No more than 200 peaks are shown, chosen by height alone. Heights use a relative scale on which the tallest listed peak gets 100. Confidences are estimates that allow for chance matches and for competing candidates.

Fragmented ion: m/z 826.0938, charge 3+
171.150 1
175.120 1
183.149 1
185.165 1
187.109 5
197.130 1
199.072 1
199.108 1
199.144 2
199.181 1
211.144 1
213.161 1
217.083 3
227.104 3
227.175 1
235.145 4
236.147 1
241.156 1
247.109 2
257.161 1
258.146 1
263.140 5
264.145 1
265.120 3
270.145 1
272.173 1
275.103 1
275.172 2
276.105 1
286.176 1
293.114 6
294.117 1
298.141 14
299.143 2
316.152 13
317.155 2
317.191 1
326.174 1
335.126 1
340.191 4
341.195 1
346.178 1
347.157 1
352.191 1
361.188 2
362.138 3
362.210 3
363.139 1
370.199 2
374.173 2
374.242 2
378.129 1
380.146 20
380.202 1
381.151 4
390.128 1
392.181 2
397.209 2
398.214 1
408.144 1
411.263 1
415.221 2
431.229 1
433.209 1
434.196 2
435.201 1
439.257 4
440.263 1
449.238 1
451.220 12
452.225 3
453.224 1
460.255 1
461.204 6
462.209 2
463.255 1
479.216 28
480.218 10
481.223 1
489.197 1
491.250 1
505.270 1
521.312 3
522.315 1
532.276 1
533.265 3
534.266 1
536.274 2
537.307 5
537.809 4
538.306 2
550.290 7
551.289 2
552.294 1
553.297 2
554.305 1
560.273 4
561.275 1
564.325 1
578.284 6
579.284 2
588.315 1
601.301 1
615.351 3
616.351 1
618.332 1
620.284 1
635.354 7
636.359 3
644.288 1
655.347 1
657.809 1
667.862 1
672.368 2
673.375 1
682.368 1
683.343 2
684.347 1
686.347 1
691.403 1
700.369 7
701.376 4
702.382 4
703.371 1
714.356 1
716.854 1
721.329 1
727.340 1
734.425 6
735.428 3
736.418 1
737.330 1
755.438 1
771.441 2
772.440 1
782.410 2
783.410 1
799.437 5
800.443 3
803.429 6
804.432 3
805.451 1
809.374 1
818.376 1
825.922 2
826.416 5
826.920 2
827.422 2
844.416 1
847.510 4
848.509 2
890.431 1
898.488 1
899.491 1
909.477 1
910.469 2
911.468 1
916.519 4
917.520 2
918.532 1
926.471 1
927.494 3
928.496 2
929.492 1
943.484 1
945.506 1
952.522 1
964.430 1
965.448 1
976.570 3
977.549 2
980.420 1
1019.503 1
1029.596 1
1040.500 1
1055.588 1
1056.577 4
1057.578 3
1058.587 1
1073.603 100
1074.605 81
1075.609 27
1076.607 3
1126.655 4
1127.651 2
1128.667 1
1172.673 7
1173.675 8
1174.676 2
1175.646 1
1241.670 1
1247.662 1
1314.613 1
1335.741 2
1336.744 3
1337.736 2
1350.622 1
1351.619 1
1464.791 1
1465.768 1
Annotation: 175.12 (y1+), 615.35 (y5+), 803.43 (y7+), 916.52 (y8+), 1029.60 (y9+), 1126.66 (y10+), 1241.67 (y11+), 187.11 (b2+), 686.35 (b7+), 844.42 (b9+), 943.48 (b10+), 1350.62 (b13+), 899.49 (y8-NH3+), 926.47 (b10-NH3+), 616.35 (y5+ isotope), 804.43 (y7+ isotope), 917.52 (y8+ isotope), 1127.65 (y10+ isotope), 1351.62 (b13+ isotope)
Best match: VSLANSNGTVEYDPLLTSPETLR (strong)
Modifications: none; Calculated monoisotopic mass: 2475.2493 Da; Mass error: +4.1 ppm; Explained intensity: 6%; Bond coverage: 11 of 22; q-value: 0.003; Source protein: Copper-transporting ATPase 1 (ATP7A, Q04656); Neutral mass: 2475.260 Da; Order not shown by the fragments: V1-S2, L3-N7, G8-T9, E11-Y12, T17-S18, P19-L22
Likely interfering peptide: VSEYVPEIVNFVQK [z=2] - 275.17 (y2+), 316.15 (b3+), 374.24 (y3+), 479.22 (b4+), 521.31 (y4+), 578.28 (b5+), 635.35 (y5+), 734.43 (y6+), 847.51 (y7+), 1073.60 (y9+), 1172.67 (y10+), 1335.74 (y11+)

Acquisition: Species: Homo sapiens. Recorded for this sample: strain: HEK293T; material: cells; genotype: overexpression of Flag-tagged human RIPK1; treatment: anti-Flag pull-down of Flag-RIPK1; extract: anti-Flag immunoprecipitate, in-gel tryptic digest. Proteins were digested with trypsin. Precursors were fragmented using HCD; instrument: Orbitrap Fusion.